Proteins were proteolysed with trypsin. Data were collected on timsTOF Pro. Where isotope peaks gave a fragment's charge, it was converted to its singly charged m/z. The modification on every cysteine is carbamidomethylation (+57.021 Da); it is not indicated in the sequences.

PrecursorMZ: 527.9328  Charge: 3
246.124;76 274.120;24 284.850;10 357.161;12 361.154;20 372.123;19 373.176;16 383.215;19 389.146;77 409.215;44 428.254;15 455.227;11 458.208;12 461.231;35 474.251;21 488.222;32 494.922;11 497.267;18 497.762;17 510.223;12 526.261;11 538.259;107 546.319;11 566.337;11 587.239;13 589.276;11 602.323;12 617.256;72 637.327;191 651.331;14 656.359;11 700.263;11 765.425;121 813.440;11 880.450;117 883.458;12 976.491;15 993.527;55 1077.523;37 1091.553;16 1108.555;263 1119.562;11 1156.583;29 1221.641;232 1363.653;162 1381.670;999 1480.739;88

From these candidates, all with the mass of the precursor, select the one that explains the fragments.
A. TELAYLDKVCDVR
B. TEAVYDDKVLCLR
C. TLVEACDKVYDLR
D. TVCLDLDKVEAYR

D - TVCLDLDKVEAYR.

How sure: 0.99
Assigned peaks:
- int(CL-CO), 246.12
- int(CL), 274.12
- b3, 361.15
- y6++, 383.22
- int(CLD), 389.15
- y3, 409.22
- y11+++, 461.23
- y8++, 497.27
- y4, 538.26
- y10-H2O++, 602.32
- y5, 637.33
- y6, 765.43
- y7, 880.45
- y8-NH3, 976.49
- y8, 993.53
- y9, 1108.56
- y10, 1221.64
- y11-H2O, 1363.65
- y11, 1381.67
- y12, 1480.74